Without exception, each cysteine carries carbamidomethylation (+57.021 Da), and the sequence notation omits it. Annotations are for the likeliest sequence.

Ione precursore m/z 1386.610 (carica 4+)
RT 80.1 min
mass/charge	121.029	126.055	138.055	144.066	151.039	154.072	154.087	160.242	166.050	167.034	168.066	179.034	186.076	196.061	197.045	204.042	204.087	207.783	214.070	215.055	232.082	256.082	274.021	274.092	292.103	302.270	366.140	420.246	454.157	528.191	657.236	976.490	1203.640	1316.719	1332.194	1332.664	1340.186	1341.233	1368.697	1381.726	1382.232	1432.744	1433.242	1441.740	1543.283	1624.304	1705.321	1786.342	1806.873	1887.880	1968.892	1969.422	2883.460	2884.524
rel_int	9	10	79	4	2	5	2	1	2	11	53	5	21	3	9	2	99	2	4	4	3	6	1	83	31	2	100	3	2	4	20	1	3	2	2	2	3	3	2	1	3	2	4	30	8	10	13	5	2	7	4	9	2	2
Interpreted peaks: -
ID: none found
Precursor neutral mass: 5542.411 Da

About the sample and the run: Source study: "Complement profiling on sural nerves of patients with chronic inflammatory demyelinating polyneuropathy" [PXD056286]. The specimen is from Homo sapiens. The sample: material: sural nerve. Protein cleavage by trypsin. Instrument used: Q Exactive HF. Fragmentation used: HCD.